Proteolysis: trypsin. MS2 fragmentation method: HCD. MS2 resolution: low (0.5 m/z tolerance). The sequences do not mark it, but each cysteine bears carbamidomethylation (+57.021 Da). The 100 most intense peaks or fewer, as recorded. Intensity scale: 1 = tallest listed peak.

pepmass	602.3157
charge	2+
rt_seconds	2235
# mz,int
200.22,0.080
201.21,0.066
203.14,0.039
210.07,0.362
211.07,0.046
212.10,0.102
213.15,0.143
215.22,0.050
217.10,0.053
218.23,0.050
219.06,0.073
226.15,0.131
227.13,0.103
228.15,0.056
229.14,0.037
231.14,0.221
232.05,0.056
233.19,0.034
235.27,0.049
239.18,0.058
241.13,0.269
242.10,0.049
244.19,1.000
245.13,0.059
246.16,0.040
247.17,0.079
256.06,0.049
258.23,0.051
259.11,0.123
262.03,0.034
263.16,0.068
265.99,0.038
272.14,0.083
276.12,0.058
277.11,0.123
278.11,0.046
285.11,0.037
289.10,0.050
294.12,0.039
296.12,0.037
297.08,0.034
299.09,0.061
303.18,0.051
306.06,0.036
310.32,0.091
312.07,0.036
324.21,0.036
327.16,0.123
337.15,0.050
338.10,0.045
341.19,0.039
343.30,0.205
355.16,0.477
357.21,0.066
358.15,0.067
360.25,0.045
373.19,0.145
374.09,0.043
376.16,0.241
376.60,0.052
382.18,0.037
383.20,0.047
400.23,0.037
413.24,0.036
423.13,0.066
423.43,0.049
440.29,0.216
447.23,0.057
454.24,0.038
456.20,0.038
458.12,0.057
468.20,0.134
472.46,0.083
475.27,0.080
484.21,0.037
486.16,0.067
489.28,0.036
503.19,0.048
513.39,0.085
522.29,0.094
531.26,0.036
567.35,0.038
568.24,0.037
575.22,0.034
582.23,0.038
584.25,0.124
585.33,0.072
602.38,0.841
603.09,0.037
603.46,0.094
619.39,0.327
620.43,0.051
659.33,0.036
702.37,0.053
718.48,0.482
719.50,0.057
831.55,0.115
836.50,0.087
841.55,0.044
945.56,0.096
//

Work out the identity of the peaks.
226.15 (y2-H2O), 231.14 (a2), 241.13 (b2-H2O), 244.19 (y2), 259.11 (b2), 310.32 (y5++), 343.30 (y3), 355.16 (b3-H2O), 373.19 (b3), 374.09 (b3 M+1), 468.20 (b4-H2O), 472.46 (y4), 567.35 (b5-H2O), 619.39 (y5), 620.43 (y5 M+1), 718.48 (y6), 719.50 (y6 M+1), 831.55 (y7), 945.56 (y8)

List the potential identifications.
EENIVFEVPK
Estimated probability: 99%
Not ruled out: none

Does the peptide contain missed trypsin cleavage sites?
It has none.

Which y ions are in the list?
y2, y3, y4, y5, y6, y7 and y8.

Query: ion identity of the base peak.
You are looking at y2 at m/z 244.19, which corresponds to the last 2 residues (PK), charge 1+.

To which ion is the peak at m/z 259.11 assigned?
m/z 259.11 = b2; the first 2 residues (EE), charge 1+.